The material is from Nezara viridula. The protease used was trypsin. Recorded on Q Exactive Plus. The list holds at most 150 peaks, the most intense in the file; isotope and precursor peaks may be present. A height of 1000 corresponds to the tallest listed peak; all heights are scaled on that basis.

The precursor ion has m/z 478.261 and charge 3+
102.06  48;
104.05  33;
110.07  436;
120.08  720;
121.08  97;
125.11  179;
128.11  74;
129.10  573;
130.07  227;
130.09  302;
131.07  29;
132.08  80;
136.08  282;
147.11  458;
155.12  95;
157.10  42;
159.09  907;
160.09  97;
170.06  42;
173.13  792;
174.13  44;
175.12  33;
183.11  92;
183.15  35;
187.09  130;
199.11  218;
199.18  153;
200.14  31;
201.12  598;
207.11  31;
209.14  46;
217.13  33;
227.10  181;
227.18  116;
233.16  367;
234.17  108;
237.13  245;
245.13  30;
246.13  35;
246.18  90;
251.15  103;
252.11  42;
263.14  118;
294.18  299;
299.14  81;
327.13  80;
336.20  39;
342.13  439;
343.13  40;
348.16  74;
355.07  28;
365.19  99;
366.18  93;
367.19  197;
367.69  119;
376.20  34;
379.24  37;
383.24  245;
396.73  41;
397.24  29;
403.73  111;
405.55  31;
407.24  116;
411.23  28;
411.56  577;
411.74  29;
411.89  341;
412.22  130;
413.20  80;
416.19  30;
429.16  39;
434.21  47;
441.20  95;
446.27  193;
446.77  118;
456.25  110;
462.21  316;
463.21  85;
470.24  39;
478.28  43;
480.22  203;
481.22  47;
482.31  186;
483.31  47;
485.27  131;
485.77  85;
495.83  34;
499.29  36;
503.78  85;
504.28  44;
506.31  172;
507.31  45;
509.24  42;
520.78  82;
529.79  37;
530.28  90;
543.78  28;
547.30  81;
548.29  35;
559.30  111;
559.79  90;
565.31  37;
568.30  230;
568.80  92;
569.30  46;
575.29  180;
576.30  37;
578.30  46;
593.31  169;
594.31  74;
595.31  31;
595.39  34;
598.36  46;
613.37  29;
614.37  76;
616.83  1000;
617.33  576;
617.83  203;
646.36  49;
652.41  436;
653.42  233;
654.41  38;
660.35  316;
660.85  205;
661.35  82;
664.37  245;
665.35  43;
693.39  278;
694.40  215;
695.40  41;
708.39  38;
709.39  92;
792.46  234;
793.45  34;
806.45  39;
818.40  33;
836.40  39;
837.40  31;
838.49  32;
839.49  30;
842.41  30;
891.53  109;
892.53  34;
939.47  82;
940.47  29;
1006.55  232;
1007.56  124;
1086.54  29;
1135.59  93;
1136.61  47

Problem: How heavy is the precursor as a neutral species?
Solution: It comes to 1431.761 Da, via (m/z − 1.00728) × 3.

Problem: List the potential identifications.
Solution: {"LSPEDVKEQIFK": 0.99}

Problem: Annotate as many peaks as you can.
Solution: y1 +K (147.11); y2 +F (294.18); y5 +EQI (664.37); y6 +K (792.46); y6^2 (396.73); y7 +V (891.53); y7^2 (446.27); y8 +D (1006.55); y8^2 (503.78); y9 +E (1135.59); y9^2 (568.30); y10^2 +P (616.83); y10^3 (411.56); y11^2 +S (660.35); b2 +LS (201.12); y1-18 (129.10); y1-17 (130.09); y5-18 (646.36); y9-18^2 (559.30); y9-17^2 (559.79); b2-18 (183.11); a2 (173.13); int. PED (342.13); int. SPED (429.16); int. PEDV (441.20); int. VKEQ (485.27); int. KEQI (499.29); int. PEDVK (569.30); E immonium (102.06); F immonium (120.08); F immonium 13C (121.08); a2 13C (174.13); int. PED 13C (343.13); y6^2 13C (397.24); y10^3 13C (411.89); y10^3 13C2 (412.22); y7^2 13C (446.77); y8^2 13C (504.28); y9^2 13C (568.80); y10^2 13C (617.33); y10^2 13C2 (617.83); y11^2 13C (660.85); y11^2 13C2 (661.35); y7 13C (892.53); y8 13C (1007.56)
Further peaks fit a co-eluting peptide: EVHNIWGLVHVK, 3+, precursor 477.60. Ions: y2 (246.18); b3 (366.18); y3 (383.24); b4 (480.22); y4 (482.31); b5 (593.31); y5 (595.39); y6 (652.41); b7 (836.40); y7 (838.49)